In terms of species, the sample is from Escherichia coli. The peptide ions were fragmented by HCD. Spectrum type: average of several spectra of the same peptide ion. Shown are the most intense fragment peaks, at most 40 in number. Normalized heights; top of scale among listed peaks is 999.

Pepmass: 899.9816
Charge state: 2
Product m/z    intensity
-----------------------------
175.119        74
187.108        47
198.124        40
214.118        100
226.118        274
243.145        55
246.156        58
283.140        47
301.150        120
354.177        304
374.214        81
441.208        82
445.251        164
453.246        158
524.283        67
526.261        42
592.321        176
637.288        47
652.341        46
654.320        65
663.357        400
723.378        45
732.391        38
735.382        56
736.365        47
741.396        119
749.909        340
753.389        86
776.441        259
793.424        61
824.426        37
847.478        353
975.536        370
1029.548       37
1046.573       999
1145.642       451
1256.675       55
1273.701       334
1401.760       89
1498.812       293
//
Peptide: GGVSPQQVAQAIAFAQAR 99%
Modifications: none; Formula: C78H127N25O24; Protein match: Argininosuccinate lyase (argH, P11447); Location: 438-455; Taxon: Escherichia coli; Stretches of unproven order: G1-V3
Identified fragments:
y1	175.119
internal-VS	187.108
internal-PQ-CO	198.124
b3	214.118
internal-PQ	226.118
y2	246.156
b4-H2O	283.140
b4	301.150
internal-PQQ	354.177
y3	374.214
internal-SPQQ	441.208
y4	445.251
internal-PQQV	453.246
internal-PQQVA	524.283
b6	526.261
y5	592.321
b7-NH3	637.288
internal-PQQVAQ	652.341
b7	654.320
y6	663.357
b8-H2O	735.382
b8-NH3	736.365
y14-NH3++	741.396
y14++	749.909
b8	753.389
y7	776.441
y15++	793.424
b9	824.426
y8	847.478
y9	975.536
y10-NH3	1029.548
y10	1046.573
y11	1145.642
y12-NH3	1256.675
y12	1273.701
y13	1401.760
y14	1498.812